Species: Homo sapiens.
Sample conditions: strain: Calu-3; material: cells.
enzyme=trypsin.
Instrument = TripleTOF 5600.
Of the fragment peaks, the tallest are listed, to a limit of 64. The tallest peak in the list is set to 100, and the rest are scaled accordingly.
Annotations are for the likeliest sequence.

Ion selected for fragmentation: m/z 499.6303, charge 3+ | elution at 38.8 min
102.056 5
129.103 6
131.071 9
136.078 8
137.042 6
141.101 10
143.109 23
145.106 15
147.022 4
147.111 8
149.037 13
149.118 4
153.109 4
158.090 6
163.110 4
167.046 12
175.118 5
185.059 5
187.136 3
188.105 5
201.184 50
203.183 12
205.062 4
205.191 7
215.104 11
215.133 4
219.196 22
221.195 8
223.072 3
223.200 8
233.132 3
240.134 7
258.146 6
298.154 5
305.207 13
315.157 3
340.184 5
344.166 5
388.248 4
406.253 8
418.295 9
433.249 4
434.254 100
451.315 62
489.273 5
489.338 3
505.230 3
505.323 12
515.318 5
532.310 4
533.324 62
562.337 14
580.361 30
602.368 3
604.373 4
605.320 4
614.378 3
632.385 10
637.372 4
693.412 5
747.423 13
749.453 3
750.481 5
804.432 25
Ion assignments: 102.056 (imm E), 215.104 (int(VD)), 406.253 (a1), 433.249 (y5^2), 434.254 (b1), 451.315 (y1), 505.323 (a2), 515.318 (b2-18), 532.310 (y7^2), 533.324 (b2), 580.361 (y2), 614.378 (b3-18), 632.385 (b3), 747.423 (b4), 750.481 (y4), 804.432 (b5)
Proposed peptide: (itraq8)-EVVDGLEK(itraq8) (very high)
Molecular formula: C52[13C]14H113N15[15N]2O21 | Theoretical neutral mass: 1495.8707 Da | Matched intensity: 48% | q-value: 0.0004 | Source protein: Catechol O-methyltransferase (COMT, P21964) | Species: Homo sapiens | Observed mass: 1495.869 Da